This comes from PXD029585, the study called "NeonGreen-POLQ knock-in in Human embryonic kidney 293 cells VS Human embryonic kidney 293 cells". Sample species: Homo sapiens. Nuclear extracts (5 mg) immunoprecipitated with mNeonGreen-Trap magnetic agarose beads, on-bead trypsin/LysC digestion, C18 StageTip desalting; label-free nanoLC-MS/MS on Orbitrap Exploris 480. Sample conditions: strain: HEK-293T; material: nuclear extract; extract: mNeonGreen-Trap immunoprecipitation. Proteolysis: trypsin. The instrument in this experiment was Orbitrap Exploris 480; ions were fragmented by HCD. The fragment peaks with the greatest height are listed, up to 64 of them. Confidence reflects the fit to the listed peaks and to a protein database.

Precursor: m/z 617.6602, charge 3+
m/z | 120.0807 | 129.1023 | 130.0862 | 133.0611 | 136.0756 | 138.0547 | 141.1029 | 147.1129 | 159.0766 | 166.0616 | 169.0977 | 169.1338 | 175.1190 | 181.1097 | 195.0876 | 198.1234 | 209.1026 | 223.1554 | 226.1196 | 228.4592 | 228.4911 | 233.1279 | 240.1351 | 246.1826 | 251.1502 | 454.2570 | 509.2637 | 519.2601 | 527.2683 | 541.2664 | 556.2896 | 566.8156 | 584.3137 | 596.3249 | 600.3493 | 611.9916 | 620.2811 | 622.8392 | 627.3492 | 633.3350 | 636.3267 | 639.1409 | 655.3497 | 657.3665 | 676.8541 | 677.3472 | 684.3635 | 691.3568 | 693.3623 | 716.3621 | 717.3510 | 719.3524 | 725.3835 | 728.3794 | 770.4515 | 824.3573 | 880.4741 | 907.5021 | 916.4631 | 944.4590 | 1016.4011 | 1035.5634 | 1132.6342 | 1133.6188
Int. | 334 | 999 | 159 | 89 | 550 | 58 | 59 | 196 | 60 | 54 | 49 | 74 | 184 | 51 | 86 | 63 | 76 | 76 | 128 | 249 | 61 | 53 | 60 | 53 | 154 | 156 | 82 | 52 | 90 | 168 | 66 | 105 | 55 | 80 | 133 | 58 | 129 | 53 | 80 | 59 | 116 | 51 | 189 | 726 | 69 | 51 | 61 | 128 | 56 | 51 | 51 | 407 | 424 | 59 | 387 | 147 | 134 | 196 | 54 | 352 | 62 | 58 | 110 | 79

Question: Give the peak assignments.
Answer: y1 +R (175.1190), y5 (600.3493), y6 +G (657.3665), y7 +L (770.4515), y8 +H (907.5021), y8++ (454.2570), y9 +Q (1035.5634), y10 +P (1132.6342), y10++ (566.8156), b6 (620.2811), b7 +V (719.3524), b9 +PQ (944.4590), b10++ +H (541.2664), b7-CH4SO (655.3497), a7 (691.3568), a9 (916.4631), p-CH4SO+++ (596.3249), p-NH3+++ (611.9916)

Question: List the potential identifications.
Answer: RSGM[Oxidation]TAVPQHLGPSLQR (very high, 99%)

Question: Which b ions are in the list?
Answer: b6, b7, b9 and b10.

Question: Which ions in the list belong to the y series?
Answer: y1, y5, y6, y7, y8, y9 and y10.

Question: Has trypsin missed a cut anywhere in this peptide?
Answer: 1 in total, after R1.